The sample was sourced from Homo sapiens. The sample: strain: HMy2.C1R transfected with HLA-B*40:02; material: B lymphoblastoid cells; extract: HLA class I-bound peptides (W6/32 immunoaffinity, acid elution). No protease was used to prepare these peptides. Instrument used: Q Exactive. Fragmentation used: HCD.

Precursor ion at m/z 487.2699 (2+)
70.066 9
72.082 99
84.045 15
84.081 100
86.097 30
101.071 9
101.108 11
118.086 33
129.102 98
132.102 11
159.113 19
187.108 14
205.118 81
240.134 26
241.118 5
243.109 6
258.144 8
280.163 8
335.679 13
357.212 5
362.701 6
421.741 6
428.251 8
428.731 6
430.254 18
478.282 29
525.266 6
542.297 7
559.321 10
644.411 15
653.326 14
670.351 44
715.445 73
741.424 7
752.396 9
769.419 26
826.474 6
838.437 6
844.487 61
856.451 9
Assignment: KDLANQVSV (prob. 0.99)
Precursor error: +1.3 ppm
Share of listed intensity explained: 58%
Backbone bonds with an ion: 6 of 8
From protein: Nuclear receptor coactivator 4 (NCOA4, Q13772)
Measured neutral mass: 972.525 Da
Marked peaks:
immonium V	72.082
immonium Q-NH3	84.045
immonium K-NH3	84.081
immonium L/I	86.097
immonium Q	101.071
a1	101.108
y1	118.086
y2-H2O	187.108
y2	205.118
internal NQ	243.109
b6^2+	335.679
b3	357.212
b4	428.251
b8^2+	428.731
b5-NH3	525.266
b5	542.297
b6-NH3	653.326
b6	670.351
a7	741.424
b7-NH3	752.396
b7	769.419
b8-H2O	838.437
b8	856.451